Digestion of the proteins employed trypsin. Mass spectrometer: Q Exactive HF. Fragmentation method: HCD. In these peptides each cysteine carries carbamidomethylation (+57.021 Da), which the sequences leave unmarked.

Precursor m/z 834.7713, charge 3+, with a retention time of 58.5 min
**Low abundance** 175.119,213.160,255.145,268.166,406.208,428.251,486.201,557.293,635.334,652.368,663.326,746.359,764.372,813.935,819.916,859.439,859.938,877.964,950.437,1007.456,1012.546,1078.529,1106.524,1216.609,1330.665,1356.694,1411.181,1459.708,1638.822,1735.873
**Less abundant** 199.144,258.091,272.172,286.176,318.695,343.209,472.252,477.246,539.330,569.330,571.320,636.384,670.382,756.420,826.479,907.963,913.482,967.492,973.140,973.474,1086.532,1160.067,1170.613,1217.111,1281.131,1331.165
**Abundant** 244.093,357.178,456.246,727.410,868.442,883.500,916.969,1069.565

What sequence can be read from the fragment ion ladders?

Neutral precursor mass: 2501.292 Da, from m/z 834.7713 at charge 3+.

y ladder as read from the C-terminus, with water plus a proton (19.018) as the base:
y1 175.119: +156.101 = R
y2 272.172: +97.053 = P
y3 343.209: +71.037 = A
y4 472.252: +129.043 = E
y5 571.320: +99.068 = V
y ion 727.410: +156.090 = a mass that would fit R, or G + V
y ion 826.479: +99.069 = V
y ion 883.500: +57.021 = G
y ion 1012.546: +129.046 = E
y ion 1069.565: +57.019 = G
y ion 1170.613: +101.048 = T
y ion 1356.694: +186.081 = W
y ion 1638.822: +282.128 = a gap that this step does not resolve
y ion 1735.873: +97.051 = P
Last y ion to MH+: 766.43 = a gap that this step does not resolve

b series, N-terminal residue first, counted from a proton (1.007):
b2 244.093: +243.086 = a mass that would fit D + Q, or E + N, or G + W
b3 357.178: +113.085 = L/I
b4 456.246: +99.068 = V
b5 569.330: +113.084 = L/I
b6 670.382: +101.052 = T

Between the cleavages of b 670.382 and y 1735.873, by the precursor mass: 97.05 = P

The steps fix <243.086>LVLTPP<282.128>WTGEGV<156.090>VEAPR, where a mass stands for residues that they leave open. Mass does not tell L from I, so L stands for either.

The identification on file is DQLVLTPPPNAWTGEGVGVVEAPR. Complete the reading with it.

DQ accounts for the 243.086 gap (calc. 243.086).
PNA accounts for the 282.128 gap (calc. 282.133).
GV accounts for the 156.090 gap (calc. 156.090).
Whole peptide: calculated 2501.291 Da, measured 2501.292.

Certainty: 99%
Assignments: 175.119 = y1, 272.172 = y2, 343.209 = y3, 472.252 = y4, 571.320 = y5, 727.410 = y7, 826.479 = y8, 883.500 = y9, 1012.546 = y10, 1069.565 = y11, 1170.613 = y12, 1356.694 = y13, 1638.822 = y16, 819.916 = y16(2+), 1735.873 = y17, 868.442 = y17(2+), 916.969 = y18(2+), 967.492 = y19(2+), 244.093 = b2, 357.178 = b3, 456.246 = b4, 569.330 = b5, 670.382 = b6, 255.145 = y2-NH3, 859.439 = y17-H2O(2+), 907.963 = y18-H2O(2+), 652.368 = b6-H2O, 428.251 = a4, 199.144 = int(VV), 213.160 = int(LV), 406.208 = int(PPPN), 477.246 = int(PPPNA), 663.326 = int(PPPNAW), 859.938 = y17-H2O(2+) isotope